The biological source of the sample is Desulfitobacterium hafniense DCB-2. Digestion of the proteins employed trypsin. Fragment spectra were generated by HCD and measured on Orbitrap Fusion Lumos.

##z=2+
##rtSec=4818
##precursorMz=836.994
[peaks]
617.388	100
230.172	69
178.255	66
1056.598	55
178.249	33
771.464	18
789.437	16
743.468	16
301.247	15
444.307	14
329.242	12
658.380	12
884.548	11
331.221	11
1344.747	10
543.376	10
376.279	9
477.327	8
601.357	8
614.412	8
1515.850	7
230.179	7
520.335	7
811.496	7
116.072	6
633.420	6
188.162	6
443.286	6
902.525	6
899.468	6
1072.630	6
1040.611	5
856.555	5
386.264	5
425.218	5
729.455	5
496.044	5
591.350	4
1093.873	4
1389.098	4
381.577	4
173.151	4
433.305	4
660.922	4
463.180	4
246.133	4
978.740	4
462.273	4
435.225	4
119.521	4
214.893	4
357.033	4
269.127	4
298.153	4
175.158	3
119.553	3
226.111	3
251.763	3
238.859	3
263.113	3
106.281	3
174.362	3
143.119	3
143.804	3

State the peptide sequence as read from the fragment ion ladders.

Precursor neutral mass is 1671.973 Da (m/z 836.994, charge state 2+).

y-ion series, C-terminus onward, starting at 19.018 (water plus a proton):
y1 376.279: +357.261 = K(+229.16)
y2 433.305: +57.026 = G
y3 520.335: +87.030 = S
y4 617.388: +97.053 = P
y6 789.437: +172.049 = possibly D + G
y7 902.525: +113.088 = L/I
y9 1072.630: +170.105 = possibly A + V, or G + L/I
y? 1344.747: +272.117 = a gap, left open
The last y ion falls 328.23 short of MH+, which corresponds to V with the terminal +229.16

b series, N-terminal residue first, counted from a proton (1.007):
b1 329.242: +328.235 = V with the terminal +229.16
b2 386.264: +57.022 = G
b3 443.286: +57.022 = G
b5 601.357: +158.071 = possibly A + S, or G + T
b6 658.380: +57.023 = G
b7 771.464: +113.084 = L/I
b8 884.548: +113.084 = L/I
b10 1056.598: +172.050 = possibly D + G

Result: (+229.16)-VGG<gap 158.071>GLL<gap 172.050>PSGK(+229.16), incomplete where a mass is shown. Each L may be isoleucine.

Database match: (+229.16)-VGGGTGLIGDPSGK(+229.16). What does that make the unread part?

GT accounts for the 158.071 gap (calc. 158.069).
GD accounts for the 172.050 gap (calc. 172.048).
The peptide's calculated mass is 1671.956 Da.

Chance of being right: 0.99
Fragment annotation:
230.172 → whole tag
301.247 → a1+
329.242 → b1+
376.279 → y1+
386.264 → b2+
433.305 → y2+
443.286 → b3+
520.335 → y3+
601.357 → b5+
617.388 → y4+
658.380 → b6+
743.468 → a7+
771.464 → b7+
789.437 → y6+
856.555 → a8+
884.548 → b8+
902.525 → y7+
1056.598 → b10+
1072.630 → y9+
1344.747 → y13+